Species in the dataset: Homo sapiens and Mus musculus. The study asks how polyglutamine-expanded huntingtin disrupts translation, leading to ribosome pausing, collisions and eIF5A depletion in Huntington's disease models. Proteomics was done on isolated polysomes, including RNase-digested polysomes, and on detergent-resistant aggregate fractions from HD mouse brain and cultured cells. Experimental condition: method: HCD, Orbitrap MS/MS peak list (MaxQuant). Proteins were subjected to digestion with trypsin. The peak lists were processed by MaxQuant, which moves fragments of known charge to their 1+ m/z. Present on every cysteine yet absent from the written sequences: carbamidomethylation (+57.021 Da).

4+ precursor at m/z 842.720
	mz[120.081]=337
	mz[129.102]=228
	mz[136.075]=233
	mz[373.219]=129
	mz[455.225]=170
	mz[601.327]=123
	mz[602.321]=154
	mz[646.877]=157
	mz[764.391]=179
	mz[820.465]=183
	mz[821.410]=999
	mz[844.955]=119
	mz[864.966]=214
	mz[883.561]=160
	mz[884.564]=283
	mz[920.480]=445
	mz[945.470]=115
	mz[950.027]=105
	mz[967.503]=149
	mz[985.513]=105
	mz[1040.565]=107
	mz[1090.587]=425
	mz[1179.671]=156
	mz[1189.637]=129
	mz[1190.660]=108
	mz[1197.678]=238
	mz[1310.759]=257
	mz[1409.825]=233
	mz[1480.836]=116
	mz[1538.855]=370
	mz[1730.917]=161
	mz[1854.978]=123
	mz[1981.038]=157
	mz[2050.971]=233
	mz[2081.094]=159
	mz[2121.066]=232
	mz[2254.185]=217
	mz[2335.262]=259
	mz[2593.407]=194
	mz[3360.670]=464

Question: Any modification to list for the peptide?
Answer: Yes, the peptide carries oxidation on M18.

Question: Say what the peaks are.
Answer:
y_7: 821.410
y_8: 920.480
y_10: 1090.587
b_14: 1538.855
b_22: 2335.262
b_12: 1310.759
b_11: 1197.678
b_13: 1409.825
imm Y: 136.075
y_21-H2O: 2254.185
y_16(2+): 864.966
b_15(2+): 820.465
y_6: 764.391
b_12-H2O(2+): 646.877
b_18: 1981.038
b_11-H2O: 1179.671
y_11: 1189.637
y_3: 373.219
y_5: 601.327
b_19(2+): 1040.565

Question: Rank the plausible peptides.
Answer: VNKKEVVEAVTIVETPPM[Oxidation]VVVGIVGYVETPR (confidence 0.99)